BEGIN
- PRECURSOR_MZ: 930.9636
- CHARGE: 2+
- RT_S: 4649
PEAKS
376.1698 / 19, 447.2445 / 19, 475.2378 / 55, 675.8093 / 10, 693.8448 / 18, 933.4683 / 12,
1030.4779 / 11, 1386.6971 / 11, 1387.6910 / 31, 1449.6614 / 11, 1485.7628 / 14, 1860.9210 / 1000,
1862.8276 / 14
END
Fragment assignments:
b3+ 376.17
a4+ 447.24
b4+ 475.24
y13++ 693.84
b9+ 1030.48
y13+ 1386.70
y14+ 1485.76
parent+ 1860.92
Likeliest peptide: FPMVPSLEEASGVDQVR
Chance of being right: 60%
Alternatives: another sequence or form 40%
Precursor neutral mass: 1859.913 Da

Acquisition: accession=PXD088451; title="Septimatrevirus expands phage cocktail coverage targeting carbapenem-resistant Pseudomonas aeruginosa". Proteins were digested with trypsin. Data acquired on timsTOF HT.